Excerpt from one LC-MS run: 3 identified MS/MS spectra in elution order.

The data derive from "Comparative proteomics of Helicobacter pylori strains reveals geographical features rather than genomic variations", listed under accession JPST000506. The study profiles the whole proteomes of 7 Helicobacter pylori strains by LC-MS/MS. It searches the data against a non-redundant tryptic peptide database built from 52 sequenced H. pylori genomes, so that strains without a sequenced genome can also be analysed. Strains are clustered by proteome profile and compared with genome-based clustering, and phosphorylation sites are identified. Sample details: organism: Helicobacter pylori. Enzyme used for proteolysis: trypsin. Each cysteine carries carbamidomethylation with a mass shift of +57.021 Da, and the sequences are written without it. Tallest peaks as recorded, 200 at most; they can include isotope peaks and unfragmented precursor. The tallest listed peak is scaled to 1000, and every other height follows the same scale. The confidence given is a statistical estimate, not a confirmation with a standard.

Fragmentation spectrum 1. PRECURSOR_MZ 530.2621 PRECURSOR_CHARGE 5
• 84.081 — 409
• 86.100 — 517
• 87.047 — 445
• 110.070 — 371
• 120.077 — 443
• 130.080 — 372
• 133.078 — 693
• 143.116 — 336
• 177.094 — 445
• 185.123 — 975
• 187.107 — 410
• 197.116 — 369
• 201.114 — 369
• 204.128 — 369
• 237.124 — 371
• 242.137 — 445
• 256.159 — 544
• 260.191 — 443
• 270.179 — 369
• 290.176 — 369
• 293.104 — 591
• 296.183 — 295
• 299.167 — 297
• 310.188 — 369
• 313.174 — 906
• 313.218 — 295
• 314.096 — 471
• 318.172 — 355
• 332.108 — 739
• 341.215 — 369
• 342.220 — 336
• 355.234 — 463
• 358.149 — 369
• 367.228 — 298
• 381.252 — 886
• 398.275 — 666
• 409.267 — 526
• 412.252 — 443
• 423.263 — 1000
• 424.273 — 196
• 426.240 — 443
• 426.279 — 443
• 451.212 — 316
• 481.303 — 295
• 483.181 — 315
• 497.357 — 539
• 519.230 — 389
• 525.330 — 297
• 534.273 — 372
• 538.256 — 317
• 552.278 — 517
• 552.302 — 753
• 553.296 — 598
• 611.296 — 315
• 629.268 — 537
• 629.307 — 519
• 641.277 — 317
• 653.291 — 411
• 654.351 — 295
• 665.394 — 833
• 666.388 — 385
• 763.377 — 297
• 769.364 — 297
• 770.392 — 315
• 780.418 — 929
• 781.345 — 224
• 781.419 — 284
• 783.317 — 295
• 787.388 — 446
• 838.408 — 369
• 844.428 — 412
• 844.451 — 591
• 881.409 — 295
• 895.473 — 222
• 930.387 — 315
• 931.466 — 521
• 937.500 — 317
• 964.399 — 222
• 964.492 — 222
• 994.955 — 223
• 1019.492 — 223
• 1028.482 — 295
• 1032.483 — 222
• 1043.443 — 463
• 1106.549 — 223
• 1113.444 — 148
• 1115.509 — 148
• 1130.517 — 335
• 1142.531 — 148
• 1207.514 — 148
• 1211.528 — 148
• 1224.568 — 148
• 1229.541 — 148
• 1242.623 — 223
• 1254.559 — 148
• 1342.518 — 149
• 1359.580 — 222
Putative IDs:
1. LAALGVVDSEIAHEFNSNDLEYLK: 90%
Bonds covered: 7 of 23
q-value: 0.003
Species: Helicobacter pylori
Observed mass: 2646.274 Da
Fragment annotation: 84.081: imm K-NH3 | 86.100: imm L/I | 110.070: imm H | 423.263: y3+ | 426.279: b5+ | 525.330: b6+ | 552.302: y4+ | 665.394: y5+ | 763.377: y6-NH3+ | 780.418: y6+ | 781.419: y6+ isotope | 838.408: y14-NH3++ | 937.500: b10-H2O+ | 1224.568: y10-H2O+ | 1242.623: y10+

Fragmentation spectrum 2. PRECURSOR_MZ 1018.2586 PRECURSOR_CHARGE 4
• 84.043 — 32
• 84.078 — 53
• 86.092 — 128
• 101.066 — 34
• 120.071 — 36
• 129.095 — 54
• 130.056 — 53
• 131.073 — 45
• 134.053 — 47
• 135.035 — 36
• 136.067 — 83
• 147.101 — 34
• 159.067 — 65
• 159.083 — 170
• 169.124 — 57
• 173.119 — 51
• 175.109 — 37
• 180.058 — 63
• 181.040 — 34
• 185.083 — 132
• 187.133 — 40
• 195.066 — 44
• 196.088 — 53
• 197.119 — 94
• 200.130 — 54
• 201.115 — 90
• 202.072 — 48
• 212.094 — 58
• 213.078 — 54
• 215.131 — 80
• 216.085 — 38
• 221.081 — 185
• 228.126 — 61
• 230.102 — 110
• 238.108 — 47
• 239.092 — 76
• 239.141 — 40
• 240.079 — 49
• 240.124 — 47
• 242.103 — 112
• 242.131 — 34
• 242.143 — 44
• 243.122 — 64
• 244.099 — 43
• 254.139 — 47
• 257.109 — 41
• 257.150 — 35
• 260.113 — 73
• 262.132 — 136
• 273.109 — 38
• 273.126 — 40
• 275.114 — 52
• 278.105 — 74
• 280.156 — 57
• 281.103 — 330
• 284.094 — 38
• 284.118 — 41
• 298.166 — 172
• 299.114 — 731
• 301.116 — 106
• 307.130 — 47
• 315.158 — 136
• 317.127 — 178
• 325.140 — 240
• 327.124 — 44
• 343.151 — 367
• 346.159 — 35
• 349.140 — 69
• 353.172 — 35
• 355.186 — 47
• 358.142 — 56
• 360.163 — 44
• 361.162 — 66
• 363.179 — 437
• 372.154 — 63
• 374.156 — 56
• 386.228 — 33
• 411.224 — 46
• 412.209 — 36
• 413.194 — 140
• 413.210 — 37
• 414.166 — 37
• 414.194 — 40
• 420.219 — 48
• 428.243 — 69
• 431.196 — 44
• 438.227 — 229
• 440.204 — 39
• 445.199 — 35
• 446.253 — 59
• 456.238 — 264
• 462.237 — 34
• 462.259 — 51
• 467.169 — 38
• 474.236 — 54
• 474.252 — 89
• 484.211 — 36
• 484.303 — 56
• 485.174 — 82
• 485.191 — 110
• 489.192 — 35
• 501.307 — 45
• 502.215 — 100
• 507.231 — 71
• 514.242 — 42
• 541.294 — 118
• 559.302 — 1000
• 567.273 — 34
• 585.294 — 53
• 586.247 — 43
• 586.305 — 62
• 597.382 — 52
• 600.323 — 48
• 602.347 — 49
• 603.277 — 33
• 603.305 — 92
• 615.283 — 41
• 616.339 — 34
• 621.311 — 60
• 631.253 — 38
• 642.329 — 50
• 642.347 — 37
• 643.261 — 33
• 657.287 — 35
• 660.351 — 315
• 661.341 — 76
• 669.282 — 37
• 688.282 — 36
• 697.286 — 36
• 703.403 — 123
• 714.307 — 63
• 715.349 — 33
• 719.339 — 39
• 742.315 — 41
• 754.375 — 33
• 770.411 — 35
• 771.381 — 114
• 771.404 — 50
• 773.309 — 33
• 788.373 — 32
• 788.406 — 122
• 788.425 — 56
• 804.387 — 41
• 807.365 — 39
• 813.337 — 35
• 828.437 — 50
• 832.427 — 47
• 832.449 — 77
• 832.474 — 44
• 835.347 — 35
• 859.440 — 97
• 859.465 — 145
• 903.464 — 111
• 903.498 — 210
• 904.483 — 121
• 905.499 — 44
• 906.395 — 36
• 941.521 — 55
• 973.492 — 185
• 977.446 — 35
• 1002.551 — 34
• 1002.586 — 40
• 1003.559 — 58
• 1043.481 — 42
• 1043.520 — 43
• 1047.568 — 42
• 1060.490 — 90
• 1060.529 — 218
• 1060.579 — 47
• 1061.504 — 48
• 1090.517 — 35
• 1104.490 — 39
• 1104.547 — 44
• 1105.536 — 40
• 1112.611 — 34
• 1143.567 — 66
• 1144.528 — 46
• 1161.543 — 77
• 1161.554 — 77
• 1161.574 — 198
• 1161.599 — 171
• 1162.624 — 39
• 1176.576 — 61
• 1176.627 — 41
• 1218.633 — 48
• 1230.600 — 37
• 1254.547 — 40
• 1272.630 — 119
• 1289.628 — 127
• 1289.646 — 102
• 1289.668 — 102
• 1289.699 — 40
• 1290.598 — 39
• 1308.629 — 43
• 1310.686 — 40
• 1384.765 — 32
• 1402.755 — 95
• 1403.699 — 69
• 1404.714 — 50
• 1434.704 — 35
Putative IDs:
1. SATTLFGSGWNWAAYNLDTQKIEIIQTSNAQTPVTDK: 90%
Bonds covered: 13 of 36
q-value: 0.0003
Species: Helicobacter pylori
Observed mass: 4069.005 Da
Fragment annotation: 84.043: imm E-H2O | 280.156: y5++ | 346.159: y3-NH3+ | 363.179: y3+ | 456.238: b5-H2O+ | 462.259: y4+ | 474.252: b5+ | 541.294: y5-H2O+ | 559.302: y5+ | 603.305: b6-H2O+ | 621.311: b6+ | 642.347: y6-H2O+ | 660.351: y6+ | 770.411: y7-H2O+ | 771.381: y7-NH3+ | 788.406: y7+ | 804.387: b9-H2O+ | 859.440: y8+ | 973.492: y9+ | 1043.481: y10-NH3+ | 1060.529: y10+ | 1104.490: b11-H2O+ | 1143.567: y11-H2O+ | 1144.528: y11-NH3+ | 1161.574: y11+ | 1272.630: y12-NH3+ | 1289.628: y12+ | 1290.598: b12-H2O+ | 1310.686: y23++

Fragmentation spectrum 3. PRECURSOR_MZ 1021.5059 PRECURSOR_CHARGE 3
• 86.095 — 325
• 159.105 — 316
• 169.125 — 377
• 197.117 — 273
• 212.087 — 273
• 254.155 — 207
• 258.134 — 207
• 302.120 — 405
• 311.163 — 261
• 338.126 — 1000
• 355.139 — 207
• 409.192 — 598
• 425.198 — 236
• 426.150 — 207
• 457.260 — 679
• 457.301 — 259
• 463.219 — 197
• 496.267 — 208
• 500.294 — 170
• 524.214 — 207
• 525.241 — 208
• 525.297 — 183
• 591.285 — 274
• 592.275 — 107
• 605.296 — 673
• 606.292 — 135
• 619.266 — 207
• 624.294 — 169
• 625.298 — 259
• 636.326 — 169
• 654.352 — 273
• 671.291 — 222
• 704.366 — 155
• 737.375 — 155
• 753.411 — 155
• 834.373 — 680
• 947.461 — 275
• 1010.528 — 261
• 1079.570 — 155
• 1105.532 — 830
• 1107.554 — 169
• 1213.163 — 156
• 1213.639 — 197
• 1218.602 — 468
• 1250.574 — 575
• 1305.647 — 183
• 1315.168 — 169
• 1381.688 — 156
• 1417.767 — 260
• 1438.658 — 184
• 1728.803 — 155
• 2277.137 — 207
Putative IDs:
1. (-17.03)-QEPAPVVEEKPAVESGTIIASIYFDFDK: 90%
Bonds covered: 6 of 27
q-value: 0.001
Observed mass: 3061.496 Da
Fragment annotation: 86.095: imm L/I | 605.296: b6+ | 704.366: b7+ | 834.373: y6+ | 947.461: y7+ | 1105.532: y9+ | 1218.602: y10+